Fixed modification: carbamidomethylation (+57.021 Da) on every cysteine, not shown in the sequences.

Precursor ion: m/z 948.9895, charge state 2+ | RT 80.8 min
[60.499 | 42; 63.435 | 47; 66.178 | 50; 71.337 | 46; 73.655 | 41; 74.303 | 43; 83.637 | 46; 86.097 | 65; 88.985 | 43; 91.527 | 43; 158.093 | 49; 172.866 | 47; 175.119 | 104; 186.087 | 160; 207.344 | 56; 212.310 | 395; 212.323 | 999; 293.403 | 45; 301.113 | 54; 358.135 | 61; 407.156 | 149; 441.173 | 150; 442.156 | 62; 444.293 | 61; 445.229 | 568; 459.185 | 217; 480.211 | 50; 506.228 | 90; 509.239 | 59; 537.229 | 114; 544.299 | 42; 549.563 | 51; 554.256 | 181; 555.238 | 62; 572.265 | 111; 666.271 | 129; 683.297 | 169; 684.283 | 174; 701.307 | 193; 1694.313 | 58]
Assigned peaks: 175.12 y1 +R | 444.29 y4 +GIV | 186.09 b2 +NA | 301.11 b3 +D | 358.14 b4 +G | 459.19 b5 +T | 572.27 b6 +L | 701.31 b7 +E | 441.17 b5-H2O | 442.16 b5-NH3 | 554.26 b6-H2O | 555.24 b6-NH3 | 683.30 b7-H2O | 684.28 b7-NH3 | 158.09 a2 | 86.10 imm. L/I
Possible sequences:
- NADGTLEPLPDTQTGIVR (probable, 90%)
Modified residues: none
Monoisotopic mass: 1895.9589 Da
Precursor error: +2.9 ppm
Matched intensity: 37%
Bond coverage: 8 of 17
Source protein: Transmembrane protein (CNAG_01824, J9W1P9)
Location: 596-613
Taxon: Cryptococcus neoformans
Measured neutral mass: 1895.964 Da
Stretches of unproven order: N1-A2, P8-T14, G15-V17

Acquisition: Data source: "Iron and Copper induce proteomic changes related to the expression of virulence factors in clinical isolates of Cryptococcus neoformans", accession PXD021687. The sample originates from Cryptococcus neoformans VNI. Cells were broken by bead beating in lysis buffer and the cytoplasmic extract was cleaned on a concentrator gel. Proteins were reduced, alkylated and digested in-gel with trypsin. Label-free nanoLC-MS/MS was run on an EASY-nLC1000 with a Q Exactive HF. The sample: strain: clinical isolate 2807 (VNI); material: cytoplasmic protein extract of yeast cells; medium: minimal medium. The protease used was trypsin. The mass spectrometer was Q Exactive HF.